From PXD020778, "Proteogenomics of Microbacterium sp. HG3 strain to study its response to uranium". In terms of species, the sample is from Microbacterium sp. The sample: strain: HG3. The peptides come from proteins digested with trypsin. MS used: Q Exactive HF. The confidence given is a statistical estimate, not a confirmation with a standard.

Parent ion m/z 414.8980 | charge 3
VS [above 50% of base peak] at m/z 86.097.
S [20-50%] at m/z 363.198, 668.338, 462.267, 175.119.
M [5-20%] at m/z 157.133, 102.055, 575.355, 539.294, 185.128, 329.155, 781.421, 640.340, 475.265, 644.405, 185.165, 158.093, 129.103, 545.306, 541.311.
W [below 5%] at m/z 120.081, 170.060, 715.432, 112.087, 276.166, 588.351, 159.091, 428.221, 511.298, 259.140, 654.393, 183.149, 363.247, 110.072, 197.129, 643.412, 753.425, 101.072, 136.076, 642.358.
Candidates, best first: {"GDRPLEIVSTR": 0.99}
Mass error: -0.5 ppm
Explained intensity: 75%
Annotation: imm. L/I = 86.097; imm. E = 102.055; imm. R-NH3 = 112.087; y1-NH3 = 158.093; y1 = 175.119; y2-NH3 = 259.140; y2 = 276.166; b3 = 329.155; y3 = 363.198; y4 = 462.267; a5 = 511.298; b5 = 539.294; y5 = 575.355; a6 = 640.340; b6 = 668.338; a7 = 753.425; b7 = 781.421